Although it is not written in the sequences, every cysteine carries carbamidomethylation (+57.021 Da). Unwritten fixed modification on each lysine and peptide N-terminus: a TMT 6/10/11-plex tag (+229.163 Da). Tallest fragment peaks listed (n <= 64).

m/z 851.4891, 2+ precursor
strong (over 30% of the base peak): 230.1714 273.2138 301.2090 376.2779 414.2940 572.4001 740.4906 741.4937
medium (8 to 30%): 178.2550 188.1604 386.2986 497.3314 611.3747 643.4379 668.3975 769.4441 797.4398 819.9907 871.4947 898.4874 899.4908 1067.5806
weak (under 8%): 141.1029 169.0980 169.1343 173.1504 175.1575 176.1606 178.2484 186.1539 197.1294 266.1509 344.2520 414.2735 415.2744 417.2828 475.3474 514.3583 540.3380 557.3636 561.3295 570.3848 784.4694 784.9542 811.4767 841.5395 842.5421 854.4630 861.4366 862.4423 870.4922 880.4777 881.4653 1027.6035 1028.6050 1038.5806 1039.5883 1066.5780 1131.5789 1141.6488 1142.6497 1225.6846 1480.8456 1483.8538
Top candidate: ALM(ox)NGETPAPVK
Probability: 0.50
Lower-ranked matches: AIM(ox)NGETPAPVK (0.50)
These differ only by I and L, which have the same mass.
Precursor neutral mass: 1700.964 Da
Interpreted peaks (first sequence): 141.10 internal PA-CO | 169.10 internal PA | 169.13 internal PV-CO | 197.13 internal PV | 230.17 intact tag | 266.15 internal PAP | 273.21 a1 | 301.21 b1 | 376.28 y1 | 386.30 a2 | 414.29 b2 | 475.35 y2 | 497.33 b3-CH4SO | 561.33 b3 | 572.40 y3 | 611.37 b4-CH4SO | 643.44 y4 | 668.40 b5-CH4SO | 740.49 y5 | 797.44 b6-CH4SO | 841.54 y6 | 861.44 b6 | 862.44 b6 M+1 | 898.49 b7-CH4SO | 899.49 b7-CH4SO M+1 | 1027.60 y8 | 1066.58 b9-CH4SO | 1141.65 y9 | 1142.65 y9 M+1

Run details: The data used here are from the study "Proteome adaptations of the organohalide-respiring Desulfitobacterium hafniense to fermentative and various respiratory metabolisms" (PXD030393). Biological source: Desulfitobacterium hafniense DCB-2. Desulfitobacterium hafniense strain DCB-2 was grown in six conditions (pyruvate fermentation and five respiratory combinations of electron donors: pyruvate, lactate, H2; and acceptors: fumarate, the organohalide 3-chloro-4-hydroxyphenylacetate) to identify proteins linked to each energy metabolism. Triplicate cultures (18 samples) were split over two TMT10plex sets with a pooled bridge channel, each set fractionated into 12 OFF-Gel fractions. Proteolytic enzyme: trypsin. Measured on Orbitrap Fusion Lumos (HCD).